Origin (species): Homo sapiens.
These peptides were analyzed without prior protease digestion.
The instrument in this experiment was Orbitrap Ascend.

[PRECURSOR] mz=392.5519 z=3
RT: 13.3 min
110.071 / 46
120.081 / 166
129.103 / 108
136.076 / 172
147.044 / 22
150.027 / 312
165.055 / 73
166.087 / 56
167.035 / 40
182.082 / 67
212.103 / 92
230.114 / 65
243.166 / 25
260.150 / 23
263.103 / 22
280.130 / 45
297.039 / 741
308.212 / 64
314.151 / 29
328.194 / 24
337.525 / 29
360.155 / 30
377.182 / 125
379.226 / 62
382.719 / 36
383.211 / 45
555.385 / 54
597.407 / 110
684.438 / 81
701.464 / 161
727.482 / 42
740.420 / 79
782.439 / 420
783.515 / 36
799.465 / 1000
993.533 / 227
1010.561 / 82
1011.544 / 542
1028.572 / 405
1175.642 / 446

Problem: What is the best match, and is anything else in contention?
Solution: RKRRSDPNF (confident)

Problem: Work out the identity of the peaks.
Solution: [(120.081, "imm. F"), (166.087, "y1"), (263.103, "y2-NH3"), (280.130, "y2"), (360.155, "y3-NH3"), (377.182, "y3"), (597.407, "b4"), (684.438, "b5"), (782.439, "b6-NH3"), (799.465, "b6"), (993.533, "b8-NH3"), (1010.561, "b8"), (1175.642, "precursor")]

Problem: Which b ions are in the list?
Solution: b4, b5, b6 and b8.